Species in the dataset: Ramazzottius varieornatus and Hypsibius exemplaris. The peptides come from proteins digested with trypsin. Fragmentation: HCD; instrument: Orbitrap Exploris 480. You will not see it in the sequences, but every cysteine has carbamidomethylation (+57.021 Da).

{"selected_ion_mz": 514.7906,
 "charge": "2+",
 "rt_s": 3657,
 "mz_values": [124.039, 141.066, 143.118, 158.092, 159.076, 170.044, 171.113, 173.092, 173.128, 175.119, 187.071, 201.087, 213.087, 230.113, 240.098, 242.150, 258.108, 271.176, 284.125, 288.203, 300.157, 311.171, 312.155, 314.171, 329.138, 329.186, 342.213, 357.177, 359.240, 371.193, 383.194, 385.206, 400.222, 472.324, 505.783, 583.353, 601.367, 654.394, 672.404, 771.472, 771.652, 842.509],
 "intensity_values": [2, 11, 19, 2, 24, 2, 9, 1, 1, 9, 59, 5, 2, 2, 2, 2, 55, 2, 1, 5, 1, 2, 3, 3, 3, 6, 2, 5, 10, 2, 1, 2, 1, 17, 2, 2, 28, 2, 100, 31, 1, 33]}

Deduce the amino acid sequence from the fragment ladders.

With a charge of 2+, the precursor at m/z 514.7906 amounts to 1027.567 Da as a neutral molecule.

y series, reading in from the C-terminus, initial value water plus a proton (19.018):
y1 175.119: +156.101 = R
y2 288.203: +113.084 = L/I
y3 359.240: +71.037 = A
y4 472.324: +113.084 = L/I
y5 601.367: +129.043 = E
y6 672.404: +71.037 = A
y7 771.472: +99.068 = V
y8 842.509: +71.037 = A
The whole peptide (MH+) lies 186.06 above the last y ion, matching a gap consistent with W, or A + D, or E + G

b ions: N-terminus first, starting mass one proton (1.007):
b 187.071: +186.064 = a gap consistent with W, or A + D, or E + G
b 258.108: +71.037 = A
b 357.177: +99.069 = V

Putting the steps together: {186.064}AVAELALR. This is not a full sequence. Read L as L or I.

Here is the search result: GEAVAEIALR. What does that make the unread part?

The gap of 186.064 is GE, calculated 186.064.
Total: 1027.566 Da calculated, 1027.567 Da from the precursor.

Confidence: very high, 99%
Peaks accounted for: 143.118 (int AV-CO) | 158.092 (y1-NH3) | 159.076 (a2) | 171.113 (int AV) | 173.092 (int EA-CO) | 175.119 (y1) | 187.071 (b2) | 201.087 (int EA) | 230.113 (a3) | 240.098 (b3-H2O) | 242.150 (int AVA) | 258.108 (b3) | 271.176 (y2-NH3) | 288.203 (y2) | 300.157 (int EAV) | 314.171 (int AEI) | 342.213 (y3-NH3) | 357.177 (b4) | 359.240 (y3) | 371.193 (int EAVA) | 385.206 (int AEIA) | 472.324 (y4) | 505.783 (precursor-H2O++) | 583.353 (y5-H2O) | 601.367 (y5) | 654.394 (y6-H2O) | 672.404 (y6) | 771.472 (y7) | 842.509 (y8)